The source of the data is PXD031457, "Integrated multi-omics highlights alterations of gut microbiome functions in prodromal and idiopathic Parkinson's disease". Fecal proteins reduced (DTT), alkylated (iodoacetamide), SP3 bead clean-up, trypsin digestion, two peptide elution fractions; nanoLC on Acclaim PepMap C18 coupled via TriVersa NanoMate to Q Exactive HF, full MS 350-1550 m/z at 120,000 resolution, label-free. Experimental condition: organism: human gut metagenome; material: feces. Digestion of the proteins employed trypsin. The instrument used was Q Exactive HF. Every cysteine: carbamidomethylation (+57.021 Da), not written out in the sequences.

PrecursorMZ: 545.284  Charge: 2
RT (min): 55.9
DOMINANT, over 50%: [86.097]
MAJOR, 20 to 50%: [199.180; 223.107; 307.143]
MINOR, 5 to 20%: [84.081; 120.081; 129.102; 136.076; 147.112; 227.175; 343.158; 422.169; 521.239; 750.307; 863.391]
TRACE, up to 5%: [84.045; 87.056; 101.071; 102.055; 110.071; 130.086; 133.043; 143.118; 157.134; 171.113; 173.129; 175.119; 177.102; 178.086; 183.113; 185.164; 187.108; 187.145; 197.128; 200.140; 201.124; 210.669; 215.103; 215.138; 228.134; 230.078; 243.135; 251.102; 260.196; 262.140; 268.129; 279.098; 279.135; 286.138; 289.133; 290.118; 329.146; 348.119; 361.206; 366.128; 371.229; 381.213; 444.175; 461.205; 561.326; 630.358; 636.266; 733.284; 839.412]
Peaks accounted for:
- 147.112: y1 +K
- 307.143: y2 +C
- 422.169: y3 +D
- 521.239: y4 +V
- 636.266: y5 +D
- 750.307: y6 +N
- 863.391: y7 +I
- 227.175: b2 +LI
- 129.102: y1-18
- 130.086: y1-17
- 289.133: y2-18
- 290.118: y2-17
- 733.284: y6-17
- 199.180: a2
- 187.108: internal DV-28
- 200.140: internal IN-28
- 215.103: internal DV
- 228.134: internal IN
- 230.078: internal ND
- 329.146: internal NDV
- 343.158: internal IND
- 444.175: internal NDVD
- 84.081: immonium K-17
- 86.097: immonium L/I
- 87.056: immonium N
- 133.043: immonium C(cam)
Match: LIINDVDCK
Est. probability: 0.99
Runners-up: -
Matched intensity: 68% | Backbone bonds with an ion: 7 of 8 | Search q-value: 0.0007 | Measured neutral mass: 1088.553 Da | Stretches of unproven order: none